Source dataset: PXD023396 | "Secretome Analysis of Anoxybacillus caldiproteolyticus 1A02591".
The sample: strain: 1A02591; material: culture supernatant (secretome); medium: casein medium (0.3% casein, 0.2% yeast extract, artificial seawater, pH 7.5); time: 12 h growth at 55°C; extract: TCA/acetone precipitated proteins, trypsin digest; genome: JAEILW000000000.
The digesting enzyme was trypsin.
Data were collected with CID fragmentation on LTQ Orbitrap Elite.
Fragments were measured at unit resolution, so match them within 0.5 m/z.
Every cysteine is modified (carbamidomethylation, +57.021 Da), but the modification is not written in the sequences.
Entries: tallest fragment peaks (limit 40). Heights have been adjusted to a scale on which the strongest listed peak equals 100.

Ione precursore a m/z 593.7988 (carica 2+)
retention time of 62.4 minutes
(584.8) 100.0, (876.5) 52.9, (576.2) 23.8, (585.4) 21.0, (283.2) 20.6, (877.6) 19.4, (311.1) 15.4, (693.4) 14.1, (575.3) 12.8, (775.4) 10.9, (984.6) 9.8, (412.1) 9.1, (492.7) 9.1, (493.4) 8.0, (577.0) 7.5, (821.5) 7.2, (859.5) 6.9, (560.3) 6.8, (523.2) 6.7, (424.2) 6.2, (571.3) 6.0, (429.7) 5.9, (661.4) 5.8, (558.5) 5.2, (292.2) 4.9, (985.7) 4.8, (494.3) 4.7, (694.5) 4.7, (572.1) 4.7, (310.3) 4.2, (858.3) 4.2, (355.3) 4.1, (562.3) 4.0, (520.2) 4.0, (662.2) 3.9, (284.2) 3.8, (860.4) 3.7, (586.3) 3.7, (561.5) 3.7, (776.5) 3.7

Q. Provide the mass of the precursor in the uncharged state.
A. The calculation (m/z − 1.00728) × 2 returns 1185.583 Da.

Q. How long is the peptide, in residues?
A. Its length is 10 residues.

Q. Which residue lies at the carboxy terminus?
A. K (lysine).

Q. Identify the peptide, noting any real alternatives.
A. AMYQGIVNYK - 99%

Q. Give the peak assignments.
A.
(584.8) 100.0 precursor-H2O++, (876.5) 52.9 unassigned, (576.2) 23.8 unassigned, (585.4) 21.0 unassigned, (283.2) 20.6 unassigned, (877.6) 19.4 unassigned, (311.1) 15.4 unassigned, (693.4) 14.1 y6, (575.3) 12.8 unassigned, (775.4) 10.9 unassigned, (984.6) 9.8 y8, (412.1) 9.1 unassigned, (492.7) 9.1 y8++, (493.4) 8.0 unassigned, (577.0) 7.5 unassigned, (821.5) 7.2 y7, (859.5) 6.9 b8-H2O, (560.3) 6.8 unassigned, (523.2) 6.7 unassigned, (424.2) 6.2 y3, (571.3) 6.0 unassigned, (429.7) 5.9 unassigned, (661.4) 5.8 unassigned, (558.5) 5.2 y9++, (292.2) 4.9 y2-H2O, (985.7) 4.8 y8 isotope, (494.3) 4.7 unassigned, (694.5) 4.7 y6 isotope, (572.1) 4.7 unassigned, (310.3) 4.2 y2, (858.3) 4.2 unassigned, (355.3) 4.1 unassigned, (562.3) 4.0 unassigned, (520.2) 4.0 unassigned, (662.2) 3.9 unassigned, (284.2) 3.8 unassigned, (860.4) 3.7 unassigned, (586.3) 3.7 unassigned, (561.5) 3.7 unassigned, (776.5) 3.7 unassigned

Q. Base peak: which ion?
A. m/z 584.8 is assigned as precursor-H2O++, that is, the whole peptide after loss of water.